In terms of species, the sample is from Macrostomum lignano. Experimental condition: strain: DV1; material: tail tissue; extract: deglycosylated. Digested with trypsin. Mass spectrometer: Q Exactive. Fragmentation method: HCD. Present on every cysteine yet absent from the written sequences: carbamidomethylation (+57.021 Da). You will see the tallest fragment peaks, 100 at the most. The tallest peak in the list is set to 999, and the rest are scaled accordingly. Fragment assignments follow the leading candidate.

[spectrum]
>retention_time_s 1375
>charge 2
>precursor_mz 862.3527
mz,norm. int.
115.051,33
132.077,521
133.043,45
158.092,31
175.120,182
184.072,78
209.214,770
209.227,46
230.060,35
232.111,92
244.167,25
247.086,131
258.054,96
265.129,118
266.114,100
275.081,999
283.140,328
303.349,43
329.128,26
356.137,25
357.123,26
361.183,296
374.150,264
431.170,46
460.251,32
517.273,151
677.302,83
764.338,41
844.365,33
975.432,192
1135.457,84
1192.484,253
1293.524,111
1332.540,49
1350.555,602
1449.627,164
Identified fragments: b(2) at 275.08 | y(13) at 1350.56 | y(3) at 361.18 | b(3) at 374.15 | y(11) at 1192.48 | y(9) at 975.43 | y(1) at 175.12 | y(14) at 1449.63 | y(5) at 517.27 | a(2) at 247.09 | y(12) at 1293.52 | b(2)-NH3 at 258.05 | y(10) at 1135.46 | y(6) at 677.30 | y(13)-H2O at 1332.54 | b(4) at 431.17 | imm. C(cam) at 133.04 | y(7) at 764.34 | y(8)-NH3 at 844.37 | y(4) at 460.25 | y(1)-NH3 at 158.09 | b(3)-NH3 at 357.12 | b(3)-H2O at 356.14
Best hit: NCVGTGCNPSCGVGER
Conf.: secure
Mods: only the fixed ones
Monoisotopic mass: 1722.6872 Da
Error: +2.1 ppm
Bond coverage: 12 of 15
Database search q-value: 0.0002
Order not fixed by the main ion series: N1-C2, N8-P9, G14-E15